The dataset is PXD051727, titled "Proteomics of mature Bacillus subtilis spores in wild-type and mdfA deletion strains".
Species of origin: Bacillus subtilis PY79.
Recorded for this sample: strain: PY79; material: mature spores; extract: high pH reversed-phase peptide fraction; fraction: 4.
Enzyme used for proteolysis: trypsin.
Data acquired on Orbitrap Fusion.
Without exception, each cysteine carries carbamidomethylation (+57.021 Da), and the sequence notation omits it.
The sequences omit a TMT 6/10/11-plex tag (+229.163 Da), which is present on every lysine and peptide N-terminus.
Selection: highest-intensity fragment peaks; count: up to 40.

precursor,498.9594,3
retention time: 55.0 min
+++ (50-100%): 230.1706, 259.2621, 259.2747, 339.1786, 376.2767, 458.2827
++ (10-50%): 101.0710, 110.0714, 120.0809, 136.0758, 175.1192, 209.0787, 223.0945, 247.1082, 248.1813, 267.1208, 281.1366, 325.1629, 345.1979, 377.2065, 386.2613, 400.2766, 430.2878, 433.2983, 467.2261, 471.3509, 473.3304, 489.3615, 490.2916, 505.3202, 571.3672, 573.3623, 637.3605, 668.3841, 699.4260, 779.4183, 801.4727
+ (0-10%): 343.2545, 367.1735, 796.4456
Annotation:
y1 +K 376.2767
y2 +E 505.3202
y3 +Y 668.3841
y4 +Q 796.4456
b1 +D 345.1979
b2 +I 458.2827
b3 +L 571.3672
b4 +Q 699.4260
y4-NH3 779.4183
a2 430.2878
immonium Q 101.0710
immonium Y 136.0758
whole tag 230.1706
First choice: DILQQYEK
Match probability: 0.99
Close rivals: nothing close
PTMs: only the fixed ones
Precursor mass error: +4.6 ppm
Intensity explained: 41%
Measured neutral mass: 1493.856 Da
Residues the ladder does not order: none